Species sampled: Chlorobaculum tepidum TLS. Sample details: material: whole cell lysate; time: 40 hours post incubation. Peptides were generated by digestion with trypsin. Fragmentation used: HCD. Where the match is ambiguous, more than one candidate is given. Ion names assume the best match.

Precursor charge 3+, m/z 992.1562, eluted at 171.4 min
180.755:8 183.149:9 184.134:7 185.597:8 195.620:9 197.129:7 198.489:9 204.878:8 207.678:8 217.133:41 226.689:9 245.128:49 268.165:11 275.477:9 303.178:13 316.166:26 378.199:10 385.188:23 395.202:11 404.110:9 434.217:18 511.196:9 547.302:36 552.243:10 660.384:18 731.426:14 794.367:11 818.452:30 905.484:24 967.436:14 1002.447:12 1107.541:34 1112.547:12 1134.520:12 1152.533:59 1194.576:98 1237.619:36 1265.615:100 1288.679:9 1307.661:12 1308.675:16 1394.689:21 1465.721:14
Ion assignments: 197.129: b(2)-H2O, 217.133: internal PF-CO, 245.128: internal PF, 268.165: b(3)-H2O, 303.178: y(2), 316.166: internal PFA, 434.217: y(3), 547.302: y(4), 660.384: y(5), 731.426: y(6), 818.452: y(7), 905.484: y(8), 1107.541: y(10), 1134.520: b(10)-H2O, 1152.533: b(10), 1194.576: y(11), 1237.619: a(11), 1265.615: b(11), 1307.661: y(12), 1308.675: y(12) iso1, 1394.689: y(13), 1465.721: y(14)
Best match: LTAWELEHDGIPFASISDSSSAILMQR [firm]
Mods: none | Calculated monoisotopic mass: 2973.4542 Da | Mass error: -2.5 ppm | Source protein: Methylthioribose-1-phosphate isomerase (mtnA, Q8KBH1) | Organism: Chlorobaculum tepidum | Precursor neutral mass: 2973.447 Da | Residues whose order the peaks leave open: L1-G10, P12-F13, D18-S19, Q26-R27